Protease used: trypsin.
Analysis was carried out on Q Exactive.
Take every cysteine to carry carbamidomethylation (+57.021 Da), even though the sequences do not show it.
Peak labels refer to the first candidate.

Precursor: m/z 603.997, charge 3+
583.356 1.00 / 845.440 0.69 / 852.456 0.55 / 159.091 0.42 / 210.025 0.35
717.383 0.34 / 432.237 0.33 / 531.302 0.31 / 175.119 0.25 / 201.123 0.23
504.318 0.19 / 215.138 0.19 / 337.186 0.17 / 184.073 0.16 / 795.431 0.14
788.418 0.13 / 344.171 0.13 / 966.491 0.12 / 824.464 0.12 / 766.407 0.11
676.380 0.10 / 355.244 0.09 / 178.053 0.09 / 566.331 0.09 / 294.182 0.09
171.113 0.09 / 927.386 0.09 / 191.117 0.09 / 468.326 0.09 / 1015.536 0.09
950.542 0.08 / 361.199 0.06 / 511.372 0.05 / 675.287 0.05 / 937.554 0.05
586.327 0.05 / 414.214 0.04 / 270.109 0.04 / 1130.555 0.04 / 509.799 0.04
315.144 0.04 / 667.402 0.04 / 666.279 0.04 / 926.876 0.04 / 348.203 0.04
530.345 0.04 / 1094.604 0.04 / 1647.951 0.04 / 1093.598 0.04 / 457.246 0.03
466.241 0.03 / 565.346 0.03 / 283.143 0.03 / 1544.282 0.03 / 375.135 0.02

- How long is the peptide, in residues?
  Its length is 16 residues.

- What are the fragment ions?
  175.119 = y1 +R; 361.199 = y2 +W; 432.237 = y3 +A; 531.302 = y4 +V; 717.383 = y5 +W; 788.418 = y6 +A; 845.440 = y7 +G; 1015.536 = y9 +GI; 355.244 = b3 +RVV; 468.326 = b4 +L; 583.356 = b5 +D; 795.431 = b7 +PN[Deamidated]; 852.456 = b8 +G; 1093.598 = b11 +IGA; 344.171 = y2-17; 565.346 = b5-18; 566.331 = b5-17; 824.464 = a8; 171.113 = internal GI; 270.109 = internal PN[Deamidated]G; 315.144 = internal GAW; 414.214 = internal GAWV; 159.091 = imm(W); 1094.604 = b11 iso1

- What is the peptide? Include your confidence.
  RVVLDPN[Deamidated]GIGAWVAWR [very strong]

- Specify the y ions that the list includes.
  y1, y2, y3, y4, y5, y6, y7 and y9.

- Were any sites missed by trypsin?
  Missed sites: 1, after R1.